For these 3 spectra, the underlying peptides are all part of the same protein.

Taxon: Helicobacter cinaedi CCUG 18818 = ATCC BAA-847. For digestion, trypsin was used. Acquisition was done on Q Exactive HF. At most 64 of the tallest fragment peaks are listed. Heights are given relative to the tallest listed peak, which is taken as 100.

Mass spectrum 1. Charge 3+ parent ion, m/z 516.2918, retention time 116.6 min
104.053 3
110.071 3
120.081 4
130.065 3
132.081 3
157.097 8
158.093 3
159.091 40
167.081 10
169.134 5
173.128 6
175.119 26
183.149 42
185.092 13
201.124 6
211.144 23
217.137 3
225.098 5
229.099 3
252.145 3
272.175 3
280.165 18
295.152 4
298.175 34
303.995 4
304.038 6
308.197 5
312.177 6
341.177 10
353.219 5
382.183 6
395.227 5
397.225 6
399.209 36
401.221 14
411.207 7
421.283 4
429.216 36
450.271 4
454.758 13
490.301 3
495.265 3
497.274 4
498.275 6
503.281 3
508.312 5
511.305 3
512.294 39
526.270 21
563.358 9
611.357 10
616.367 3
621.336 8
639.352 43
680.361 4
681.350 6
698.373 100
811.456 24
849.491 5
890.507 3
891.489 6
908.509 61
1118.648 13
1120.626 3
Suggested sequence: PSLMPLPIWLSHR
Est. probability: 99%
Annotated peaks:
104.053 imm(M)
110.071 imm(H)
157.097 a2
158.093 y1-NH3
159.091 imm(W)
167.081 b2-H2O
173.128 internal SL-CO
175.119 y1
183.149 internal PL-CO
185.092 b2
201.124 internal SL
211.144 internal PL
225.098 internal SH
229.099 internal MP
280.165 b3-H2O
295.152 y2-NH3
298.175 b3
308.197 internal PLP
312.177 y2
341.177 y5-NH3++
382.183 y3-NH3
397.225 y6-H2O++
399.209 y3
401.221 a4
411.207 b4-H2O
421.283 internal PLPI
429.216 b4
454.758 y7++
495.265 y4-NH3
498.275 a5
511.305 y8++
512.294 y4
526.270 b5
611.357 a6
621.336 b6-H2O
639.352 b6
680.361 y5-H2O
681.350 y5-NH3
698.373 y5
811.456 y6
849.491 b8
890.507 y7-H2O
891.489 y7-NH3
908.509 y7
1118.648 y9

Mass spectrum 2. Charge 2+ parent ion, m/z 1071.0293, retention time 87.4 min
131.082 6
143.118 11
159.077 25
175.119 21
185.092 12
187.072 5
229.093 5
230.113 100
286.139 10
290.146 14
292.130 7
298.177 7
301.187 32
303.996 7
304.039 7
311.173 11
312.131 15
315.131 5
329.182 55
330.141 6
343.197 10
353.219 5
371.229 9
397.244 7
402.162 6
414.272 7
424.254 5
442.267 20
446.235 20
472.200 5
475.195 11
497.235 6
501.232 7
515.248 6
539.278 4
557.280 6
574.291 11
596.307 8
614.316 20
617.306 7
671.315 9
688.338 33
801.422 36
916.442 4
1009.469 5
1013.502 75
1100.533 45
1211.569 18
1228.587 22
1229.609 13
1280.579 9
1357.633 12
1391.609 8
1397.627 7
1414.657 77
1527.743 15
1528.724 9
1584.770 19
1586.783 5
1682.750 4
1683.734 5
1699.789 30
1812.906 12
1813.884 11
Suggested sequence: SAAVLN[Deamidated]GIGEQSPDINQGVDR
Est. probability: 99%
Annotated peaks:
131.082 a2
159.077 b2
175.119 y1
185.092 internal SP
187.072 internal GE
230.113 b3
286.139 internal LN[Deamidated]G
290.146 y2
301.187 a4
311.173 b4-H2O
315.131 internal GEQ
329.182 b4
402.162 internal GEQS
414.272 a5
424.254 b5-H2O
442.267 b5
446.235 y4
539.278 b6-H2O
574.291 y5
596.307 b7-H2O
614.316 b7
671.315 y6-NH3
688.338 y6
801.422 y7
916.442 y8
1013.502 y9
1100.533 y10
1211.569 y11-NH3
1228.587 y11
1357.633 y12
1397.627 y13-NH3
1414.657 y13
1527.743 y14
1584.770 y15
1682.750 y16-NH3
1699.789 y16

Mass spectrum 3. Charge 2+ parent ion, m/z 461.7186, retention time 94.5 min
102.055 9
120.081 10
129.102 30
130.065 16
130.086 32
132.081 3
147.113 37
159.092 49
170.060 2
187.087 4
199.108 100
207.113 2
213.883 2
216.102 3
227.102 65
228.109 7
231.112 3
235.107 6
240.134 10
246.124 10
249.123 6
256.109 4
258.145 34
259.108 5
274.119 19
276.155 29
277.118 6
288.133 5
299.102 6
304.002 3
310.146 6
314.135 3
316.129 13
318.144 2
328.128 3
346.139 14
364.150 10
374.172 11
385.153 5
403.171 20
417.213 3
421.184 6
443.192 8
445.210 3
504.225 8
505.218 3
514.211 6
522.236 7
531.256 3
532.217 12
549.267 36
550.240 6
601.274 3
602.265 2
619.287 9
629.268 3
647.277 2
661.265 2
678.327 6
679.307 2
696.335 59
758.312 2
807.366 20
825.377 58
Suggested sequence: PEFSWEK
Est. probability: 99%
Annotated peaks:
102.055 imm(E)
120.081 imm(F)
129.102 y1-H2O
130.086 y1-NH3
147.113 y1
159.092 imm(W)
199.108 a2
207.113 internal FS-CO
227.102 b2
235.107 internal FS
246.124 internal SW-CO
249.123 internal EF-CO
256.109 internal SW-H2O
258.145 y2-H2O
259.108 internal EF-H2O
274.119 internal SW
276.155 y2
277.118 internal EF
288.133 internal WE-CO
316.129 internal WE
346.139 internal EFS-H2O
364.150 internal EFS
374.172 b3
421.184 internal FSW
443.192 b4-H2O
445.210 y3-NH3
531.256 y4-H2O
549.267 y4
619.287 a5
629.268 b5-H2O
647.277 b5
678.327 y5-H2O
679.307 y5-NH3
696.335 y5
758.312 b6-H2O
807.366 y6-H2O
825.377 y6

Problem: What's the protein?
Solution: S-adenosylmethionine synthase (metK, A0AAI8QG96).

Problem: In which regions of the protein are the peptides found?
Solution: SAAVLNGIGEQSPDINQGVDR (90-110), PSLMPLPIWLSHR (132-144), PEFSWEK (366-372).

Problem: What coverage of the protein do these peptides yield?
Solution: The sequence coverage is 41 of 386 residues, equal to 11%.